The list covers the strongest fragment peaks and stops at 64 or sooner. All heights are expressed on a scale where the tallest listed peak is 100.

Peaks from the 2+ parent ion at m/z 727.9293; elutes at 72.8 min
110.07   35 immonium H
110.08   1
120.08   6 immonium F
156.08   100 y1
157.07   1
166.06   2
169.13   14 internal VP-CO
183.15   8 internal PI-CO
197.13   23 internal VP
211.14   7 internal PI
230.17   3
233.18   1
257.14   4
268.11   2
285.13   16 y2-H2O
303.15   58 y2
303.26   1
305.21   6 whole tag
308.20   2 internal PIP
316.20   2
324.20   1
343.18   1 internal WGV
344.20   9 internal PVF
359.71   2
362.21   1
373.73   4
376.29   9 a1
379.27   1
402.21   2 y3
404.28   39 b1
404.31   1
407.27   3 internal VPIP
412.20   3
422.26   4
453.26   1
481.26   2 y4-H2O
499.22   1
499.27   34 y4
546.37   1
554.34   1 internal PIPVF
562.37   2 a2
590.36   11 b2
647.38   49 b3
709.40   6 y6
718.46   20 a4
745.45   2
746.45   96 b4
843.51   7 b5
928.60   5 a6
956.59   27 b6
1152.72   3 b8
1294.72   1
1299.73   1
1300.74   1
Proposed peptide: [TMTpro]-VWGVPIPVFH (high)
PTMs: a TMTpro tag on the N-terminus; Formula: C67[13C]7H108N14[15N]2O14; Monoisotopic mass: 1453.8406 Da; Error: +2.3 ppm; Intensity explained: 93%; Bonds covered: 9 of 9; From protein: Isoleucine--tRNA ligase, mitochondrial (IARS2, Q9NSE4); Position in protein: 527-536; Protein's organism: Homo sapiens; Observed mass: 1453.844 Da; Order taken from the database: none

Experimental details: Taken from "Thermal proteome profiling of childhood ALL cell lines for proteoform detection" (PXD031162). Biological source: Homo sapiens. Sample conditions: material: cells; health: childhood B cell precursor acute lymphoblastic leukemia; extract: soluble protein after heat treatment; fraction: 55. The protease used was trypsin. Setup: Q Exactive HF, HCD.